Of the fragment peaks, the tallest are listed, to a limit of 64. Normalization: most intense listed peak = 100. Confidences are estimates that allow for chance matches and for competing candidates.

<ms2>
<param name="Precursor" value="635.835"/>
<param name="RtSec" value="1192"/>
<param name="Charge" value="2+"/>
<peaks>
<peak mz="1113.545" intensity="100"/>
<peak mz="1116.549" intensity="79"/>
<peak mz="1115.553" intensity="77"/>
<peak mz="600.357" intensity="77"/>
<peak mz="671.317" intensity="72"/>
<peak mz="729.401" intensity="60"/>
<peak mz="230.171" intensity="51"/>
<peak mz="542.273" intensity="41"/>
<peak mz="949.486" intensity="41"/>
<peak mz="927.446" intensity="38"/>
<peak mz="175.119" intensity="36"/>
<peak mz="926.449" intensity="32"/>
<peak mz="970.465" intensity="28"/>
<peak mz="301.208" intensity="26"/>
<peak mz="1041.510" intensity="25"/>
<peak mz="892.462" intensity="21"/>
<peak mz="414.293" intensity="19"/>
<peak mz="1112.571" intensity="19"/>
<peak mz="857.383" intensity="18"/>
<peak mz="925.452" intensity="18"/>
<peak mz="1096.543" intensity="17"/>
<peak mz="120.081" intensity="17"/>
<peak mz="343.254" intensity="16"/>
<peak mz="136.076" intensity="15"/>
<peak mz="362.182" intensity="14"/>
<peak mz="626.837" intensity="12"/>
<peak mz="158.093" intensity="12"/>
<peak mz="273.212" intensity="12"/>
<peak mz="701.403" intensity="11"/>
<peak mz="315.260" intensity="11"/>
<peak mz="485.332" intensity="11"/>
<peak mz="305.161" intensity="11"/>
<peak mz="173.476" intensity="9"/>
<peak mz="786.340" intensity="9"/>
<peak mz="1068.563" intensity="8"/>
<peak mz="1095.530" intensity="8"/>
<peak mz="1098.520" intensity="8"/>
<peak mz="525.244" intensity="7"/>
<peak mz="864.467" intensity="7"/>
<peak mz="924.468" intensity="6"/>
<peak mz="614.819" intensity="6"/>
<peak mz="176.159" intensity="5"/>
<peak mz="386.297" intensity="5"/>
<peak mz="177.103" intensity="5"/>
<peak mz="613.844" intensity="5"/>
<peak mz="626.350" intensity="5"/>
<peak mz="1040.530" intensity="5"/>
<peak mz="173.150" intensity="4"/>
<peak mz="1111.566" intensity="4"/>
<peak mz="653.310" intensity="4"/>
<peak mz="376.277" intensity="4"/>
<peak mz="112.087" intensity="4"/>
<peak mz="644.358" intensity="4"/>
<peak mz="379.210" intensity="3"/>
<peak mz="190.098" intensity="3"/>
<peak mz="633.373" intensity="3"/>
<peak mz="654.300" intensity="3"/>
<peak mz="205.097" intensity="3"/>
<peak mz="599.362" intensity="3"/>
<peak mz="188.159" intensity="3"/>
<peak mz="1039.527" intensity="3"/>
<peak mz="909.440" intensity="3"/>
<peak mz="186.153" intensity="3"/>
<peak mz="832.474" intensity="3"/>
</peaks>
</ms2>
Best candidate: [TMT6plex]-ALADEYGFR
Estimated probability: 0.99
Molecular formula: C55[13C]4H88N13[15N]O17
Theoretical neutral mass: 1269.6556 Da
Explained intensity: 55%
Protein match: Ras-related protein Rab-1 (CHLRE_15g641800v5, A0A2K3CWV9)
Neutral mass: 1269.655 Da
Identified fragments:
ion	m/z
imm. R-NH3	112.087
imm. F	120.081
imm. Y	136.076
y(1)-NH3	158.093
y(1)	175.119
internal GF-CO	177.103
internal GF	205.097
whole tag	230.171
a(1)	273.212
b(1)	301.208
y(2)-NH3	305.161
y(3)-NH3	362.182
y(3)	379.210
a(2)	386.297
b(2)	414.293
b(3)	485.332
y(4)-NH3	525.244
y(4)	542.273
b(4)	600.357
precursor-H2O²⁺	626.837
y(5)-H2O	653.310
y(5)	671.317
a(5)	701.403
b(5)	729.401
y(6)	786.340
y(7)	857.383
a(6)	864.467
b(6)	892.462
b(7)	949.486
y(8)	970.465

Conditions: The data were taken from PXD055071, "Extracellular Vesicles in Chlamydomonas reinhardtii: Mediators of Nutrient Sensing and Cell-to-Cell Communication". The origin of the sample is Chlamydomonas reinhardtii. Cells grown in TAP or nitrogen-free TAP under continuous light at 25 °C; extracellular vesicles isolated from culture medium and proteins analysed by LC-MS/MS on an Orbitrap Fusion. Sample details: material: extracellular vesicles from culture medium. Proteins were subjected to digestion with trypsin. The measurements used Orbitrap Fusion as the mass spectrometer and HCD for fragmentation.